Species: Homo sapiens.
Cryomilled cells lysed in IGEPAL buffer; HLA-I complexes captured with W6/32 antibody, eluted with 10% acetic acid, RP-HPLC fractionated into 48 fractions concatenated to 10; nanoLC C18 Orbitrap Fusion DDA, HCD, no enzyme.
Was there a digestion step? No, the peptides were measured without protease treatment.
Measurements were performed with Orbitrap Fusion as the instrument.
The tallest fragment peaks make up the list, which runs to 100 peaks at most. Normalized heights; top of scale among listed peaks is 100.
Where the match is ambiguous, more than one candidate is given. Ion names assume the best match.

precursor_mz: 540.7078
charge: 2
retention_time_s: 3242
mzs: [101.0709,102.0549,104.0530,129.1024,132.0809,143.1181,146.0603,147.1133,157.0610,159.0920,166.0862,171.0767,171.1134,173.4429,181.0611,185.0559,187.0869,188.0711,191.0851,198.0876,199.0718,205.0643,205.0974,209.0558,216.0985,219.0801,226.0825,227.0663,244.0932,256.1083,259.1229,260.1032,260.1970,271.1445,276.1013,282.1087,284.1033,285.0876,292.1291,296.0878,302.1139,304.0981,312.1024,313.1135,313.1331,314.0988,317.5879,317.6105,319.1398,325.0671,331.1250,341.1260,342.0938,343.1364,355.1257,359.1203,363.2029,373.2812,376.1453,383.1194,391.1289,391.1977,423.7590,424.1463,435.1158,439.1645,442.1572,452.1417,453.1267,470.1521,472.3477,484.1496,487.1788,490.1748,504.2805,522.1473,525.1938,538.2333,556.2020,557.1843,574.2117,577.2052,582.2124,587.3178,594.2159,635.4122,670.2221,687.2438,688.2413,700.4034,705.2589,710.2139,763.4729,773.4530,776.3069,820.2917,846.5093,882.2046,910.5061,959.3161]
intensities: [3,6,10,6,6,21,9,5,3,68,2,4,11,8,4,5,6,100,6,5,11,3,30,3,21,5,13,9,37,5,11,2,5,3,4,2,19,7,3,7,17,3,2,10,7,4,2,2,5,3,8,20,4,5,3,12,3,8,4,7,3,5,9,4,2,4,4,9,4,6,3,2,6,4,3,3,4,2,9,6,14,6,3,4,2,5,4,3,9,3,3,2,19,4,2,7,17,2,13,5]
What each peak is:
  205.0974 y1 +W
  319.1398 y2 +N
  244.0932 b2 +NE
  359.1203 b3 +D
  487.1788 b4 +Q
  574.2117 b5 +S
  705.2589 b6 +M
  187.0869 y1-18
  302.1139 y2-17
  490.1748 y4-17
  577.2052 y5-17
  820.2917 y7-17
  226.0825 b2-18
  227.0663 b2-17
  342.0938 b3-17
  470.1521 b4-17
  556.2020 b5-18
  557.1843 b5-17
  687.2438 b6-18
  216.0985 a2
  331.1250 a3
  276.1013 int SMG
  101.0709 immonium Q
  102.0549 immonium E
  104.0530 immonium M
  159.0920 immonium W
Leading candidate: NEDQSMGNW
Est. probability: 99%
Alternatives: nothing close
Modified residues: none; Theoretical neutral mass: 1079.3978 Da; Mass error: +3.0 ppm; Species: Homo sapiens; Observed mass: 1079.401 Da; Stretches of unproven order: N1-E2
Likely interfering peptide: AVM(ox)GAYVLLK (2+, m/z 540.81): y1 147.1133, b2 171.1134, y2 260.1970, y3 373.2812, y4 472.3477, y5 635.4122, y7 763.4729, y8 910.5061